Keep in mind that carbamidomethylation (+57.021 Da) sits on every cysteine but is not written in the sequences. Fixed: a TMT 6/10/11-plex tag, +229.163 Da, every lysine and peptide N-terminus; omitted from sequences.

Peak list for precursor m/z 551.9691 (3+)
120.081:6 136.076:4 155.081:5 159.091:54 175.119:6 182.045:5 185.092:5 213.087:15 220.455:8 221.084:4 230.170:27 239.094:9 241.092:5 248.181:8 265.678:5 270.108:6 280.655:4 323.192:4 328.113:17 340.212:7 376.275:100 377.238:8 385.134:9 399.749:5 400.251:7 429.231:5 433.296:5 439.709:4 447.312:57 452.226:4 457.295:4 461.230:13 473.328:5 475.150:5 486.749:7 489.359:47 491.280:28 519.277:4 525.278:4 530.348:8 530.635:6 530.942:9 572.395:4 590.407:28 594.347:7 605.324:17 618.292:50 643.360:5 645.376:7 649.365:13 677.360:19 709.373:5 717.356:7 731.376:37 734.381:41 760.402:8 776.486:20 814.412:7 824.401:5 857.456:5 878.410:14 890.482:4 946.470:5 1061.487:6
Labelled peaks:
y1+	376.275
y2+	489.359
y3+	590.407
y4+	776.486
b4+	618.292
b5+	731.376
b6+	878.410
y3-H2O+	572.395
b6-CH4SO+	814.412
precursor-CH4SO+++	530.635
imm W	159.091
tag ion	230.170
Rank 1: GSEDIM[Oxidation]WTIK
Estimated probability: 99%
PTMs: oxidation on M6 | Elemental formula: C68[13C]8H122N14[15N]2O22S | Error: +0.3 ppm | Explained intensity: 46% | Cleavages seen: 6 of 9 | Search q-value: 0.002 | Organism: Oceanidesulfovibrio marinus | Order taken from the database: G1-D4
Another precursor seems to contribute: FNWGPDDM[Oxidation]AK/3 at m/z 552.28, with y2+ 447.312, b2+ 491.280, y3+ 594.347, b3+ 677.360, y4+ 709.373, b4+ 734.381, y5+ 824.401, b7+ 1061.487

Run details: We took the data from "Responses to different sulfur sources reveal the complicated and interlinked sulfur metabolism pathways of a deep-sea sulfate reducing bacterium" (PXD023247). The sample originates from Oceanidesulfovibrio marinus. Cells lysed by sonication in 8 M urea; reduced, alkylated, trypsin digested; TMT labelled, pooled; high-pH reverse-phase fractionation; nanoLC-MS/MS on Q Exactive Plus, NSI positive mode, data-dependent acquisition. Sample details: run type: fraction series; strain: CS1; material: cells. The proteins had been digested by trypsin. Instrument: Q Exactive Plus (fragmentation by HCD).